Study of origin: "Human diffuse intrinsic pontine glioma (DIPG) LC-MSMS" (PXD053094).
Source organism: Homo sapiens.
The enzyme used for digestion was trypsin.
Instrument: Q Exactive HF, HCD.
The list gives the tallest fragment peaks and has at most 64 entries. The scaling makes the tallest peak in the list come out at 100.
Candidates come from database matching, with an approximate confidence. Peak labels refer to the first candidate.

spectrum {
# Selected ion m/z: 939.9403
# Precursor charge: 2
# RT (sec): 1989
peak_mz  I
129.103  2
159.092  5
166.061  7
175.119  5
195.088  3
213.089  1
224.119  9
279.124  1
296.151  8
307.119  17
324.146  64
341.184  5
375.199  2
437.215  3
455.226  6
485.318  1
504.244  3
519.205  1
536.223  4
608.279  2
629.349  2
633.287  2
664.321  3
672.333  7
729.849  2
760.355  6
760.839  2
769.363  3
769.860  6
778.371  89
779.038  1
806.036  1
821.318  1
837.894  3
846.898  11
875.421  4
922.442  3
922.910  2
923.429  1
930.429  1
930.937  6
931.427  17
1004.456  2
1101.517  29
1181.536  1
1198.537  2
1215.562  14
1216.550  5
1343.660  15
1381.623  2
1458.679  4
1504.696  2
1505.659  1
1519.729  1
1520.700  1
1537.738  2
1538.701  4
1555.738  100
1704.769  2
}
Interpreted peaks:
mz,ion
159.092,imm(W)
175.119,y1
213.089,int PD
296.151,a2
324.146,b2
341.184,int PDK
375.199,y3
455.226,int PDKN
504.244,y4
536.223,b4
608.279,y10++
633.287,y5
664.321,b5
672.333,y11++
729.849,y12++
760.355,b6-H2O
769.363,y13-H2O++
769.860,y13-NH3++
778.371,b6
837.894,y14-H2O++
846.898,y14++
875.421,b7
930.937,p-H2O++
931.427,p-NH3++
1004.456,b8
1101.517,y9
1198.537,y10-NH3
1215.562,y10
1343.660,y11
1458.679,y12
1504.696,b12
1537.738,y13-H2O
1538.701,y13-NH3
1555.738,y13
1704.769,b14
Peptide: WHPDKNPENKEEAER - very high
Molecular formula: C80H119N25O28 | Error: +0.2 ppm | Explained intensity: 86% | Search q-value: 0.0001 | Precursor neutral mass: 1877.866 Da | Residues the ladder does not order: N9-K10, A13-E14